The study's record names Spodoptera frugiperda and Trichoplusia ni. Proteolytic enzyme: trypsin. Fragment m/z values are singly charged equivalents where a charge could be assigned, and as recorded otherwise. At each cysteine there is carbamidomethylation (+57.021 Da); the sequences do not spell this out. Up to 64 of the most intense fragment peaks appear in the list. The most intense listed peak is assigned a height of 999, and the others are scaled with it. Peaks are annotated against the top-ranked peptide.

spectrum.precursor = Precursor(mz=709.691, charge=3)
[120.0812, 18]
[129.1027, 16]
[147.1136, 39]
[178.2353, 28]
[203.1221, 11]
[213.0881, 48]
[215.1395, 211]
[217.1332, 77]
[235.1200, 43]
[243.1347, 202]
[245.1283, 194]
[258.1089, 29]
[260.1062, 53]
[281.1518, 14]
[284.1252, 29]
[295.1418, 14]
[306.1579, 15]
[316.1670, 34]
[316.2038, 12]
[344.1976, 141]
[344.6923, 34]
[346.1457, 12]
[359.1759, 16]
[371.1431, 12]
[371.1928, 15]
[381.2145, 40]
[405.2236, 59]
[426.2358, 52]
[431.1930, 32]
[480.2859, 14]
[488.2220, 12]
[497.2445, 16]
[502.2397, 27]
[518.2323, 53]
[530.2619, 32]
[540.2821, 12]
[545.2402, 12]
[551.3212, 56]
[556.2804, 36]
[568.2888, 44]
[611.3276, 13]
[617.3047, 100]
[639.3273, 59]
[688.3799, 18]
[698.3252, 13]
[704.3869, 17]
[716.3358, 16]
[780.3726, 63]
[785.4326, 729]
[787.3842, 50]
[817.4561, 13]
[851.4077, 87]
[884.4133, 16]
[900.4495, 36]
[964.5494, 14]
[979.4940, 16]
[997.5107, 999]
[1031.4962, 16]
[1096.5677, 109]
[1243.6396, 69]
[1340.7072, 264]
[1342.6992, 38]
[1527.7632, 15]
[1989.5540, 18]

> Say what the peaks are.
120.08 immonium F; 129.10 y1-18; 147.11 y1; 213.09 internal PD; 215.14 a2; 217.13 internal PF-28; 235.12 internal PH; 243.13 b2; 245.13 internal PF; 258.11 internal EAG; 260.11 internal AGM; 284.13 internal DAP; 306.16 internal PHA; 316.17 internal APF; 344.20 internal PFV; 344.69 y6^2; 346.15 internal MVD; 359.18 internal AGMV; 371.19 b4; 381.21 y3; 405.22 internal PHAV; 431.19 internal DAPF; 480.29 y4; 502.24 b5; 540.28 y10-17^2; 551.32 y5; 556.28 internal PFVPD; 568.29 internal PHAVY; 617.30 internal PDPHAV; 639.33 internal PHAVYA; 688.38 y6; 698.33 b7-18; 716.34 b7; 785.43 y7; 884.41 b9; 900.45 y8; 979.49 y9-18; 997.51 y9; 1031.50 b10; 1096.57 y10; 1243.64 y11; 1340.71 y12

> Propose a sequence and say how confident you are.
LEAGMVDAPFVPDPHAVYAK
Conf.: confident